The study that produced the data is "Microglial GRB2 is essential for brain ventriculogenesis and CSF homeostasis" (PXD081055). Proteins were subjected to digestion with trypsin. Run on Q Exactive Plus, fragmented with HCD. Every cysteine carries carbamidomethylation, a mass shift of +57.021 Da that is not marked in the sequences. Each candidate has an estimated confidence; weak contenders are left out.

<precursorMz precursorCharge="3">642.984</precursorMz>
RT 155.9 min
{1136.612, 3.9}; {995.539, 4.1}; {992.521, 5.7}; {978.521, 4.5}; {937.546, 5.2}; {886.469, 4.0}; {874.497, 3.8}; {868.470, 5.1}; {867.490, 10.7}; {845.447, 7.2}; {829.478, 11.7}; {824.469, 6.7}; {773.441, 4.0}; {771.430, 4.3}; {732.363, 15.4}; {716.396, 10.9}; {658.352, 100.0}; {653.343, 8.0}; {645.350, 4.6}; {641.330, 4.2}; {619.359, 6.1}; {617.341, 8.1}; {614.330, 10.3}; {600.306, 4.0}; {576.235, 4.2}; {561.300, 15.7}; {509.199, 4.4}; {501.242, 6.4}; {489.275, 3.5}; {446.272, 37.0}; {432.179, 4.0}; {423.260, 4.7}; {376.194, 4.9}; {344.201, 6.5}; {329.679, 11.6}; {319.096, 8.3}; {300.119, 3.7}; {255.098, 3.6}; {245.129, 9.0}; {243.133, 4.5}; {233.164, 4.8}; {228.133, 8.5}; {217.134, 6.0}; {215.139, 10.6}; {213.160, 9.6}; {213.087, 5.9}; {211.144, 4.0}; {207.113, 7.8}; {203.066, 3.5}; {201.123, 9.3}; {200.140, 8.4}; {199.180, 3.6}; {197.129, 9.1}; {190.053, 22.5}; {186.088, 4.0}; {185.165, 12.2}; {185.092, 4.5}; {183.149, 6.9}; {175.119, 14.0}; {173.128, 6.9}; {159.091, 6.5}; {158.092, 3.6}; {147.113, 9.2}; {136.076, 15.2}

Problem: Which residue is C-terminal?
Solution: The residue is lysine (K).

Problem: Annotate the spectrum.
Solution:
* 147.113 = y1 +K
* 423.260 = y3 +YL
* 867.490 = y7
* 995.539 = y8 +Q
* 190.053 = b1 +(+42.01)-M(+15.99)
* 319.096 = b2 +E
* 432.179 = b3 +L
* 978.521 = y8-NH3
* 255.098 = b2-CH4SO
* 136.076 = Imm-Y

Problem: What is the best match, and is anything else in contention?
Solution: (+42.01)-M(+15.99)ELSDANLQTLTEYLK (99%)
Probable second peptide in the scan: IVMLVSENPLLADAAALGK/3 at m/z 642.36, with b2 213.160, b3 344.201, y8 716.396, y9 829.478, b8 886.469